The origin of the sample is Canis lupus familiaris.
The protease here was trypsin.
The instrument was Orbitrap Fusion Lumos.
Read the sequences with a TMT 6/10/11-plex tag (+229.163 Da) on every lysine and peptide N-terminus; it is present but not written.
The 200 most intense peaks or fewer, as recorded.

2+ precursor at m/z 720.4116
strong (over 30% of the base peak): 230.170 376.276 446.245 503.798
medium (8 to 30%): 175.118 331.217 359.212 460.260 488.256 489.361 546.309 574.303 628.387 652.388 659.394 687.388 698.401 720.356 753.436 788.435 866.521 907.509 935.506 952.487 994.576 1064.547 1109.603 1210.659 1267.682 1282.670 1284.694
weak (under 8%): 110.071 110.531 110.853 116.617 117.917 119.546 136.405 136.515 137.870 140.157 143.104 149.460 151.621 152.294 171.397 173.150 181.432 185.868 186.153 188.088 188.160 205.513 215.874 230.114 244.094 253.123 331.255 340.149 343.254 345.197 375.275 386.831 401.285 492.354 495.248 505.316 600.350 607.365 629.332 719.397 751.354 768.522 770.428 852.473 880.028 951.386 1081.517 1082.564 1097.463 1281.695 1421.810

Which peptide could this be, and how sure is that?
* TDQLTFEK | 99%

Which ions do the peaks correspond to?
[(376.276, "y1"), (505.316, "y2"), (652.388, "y3"), (753.436, "y4"), (866.521, "y5"), (994.576, "y6"), (1109.603, "y7"), (331.217, "b1"), (446.245, "b2"), (574.303, "b3"), (687.388, "b4"), (788.435, "b5"), (935.506, "b6"), (1064.547, "b7"), (770.428, "b5-H2O"), (546.309, "a3"), (659.394, "a4"), (907.509, "a6"), (230.170, "tag ion")]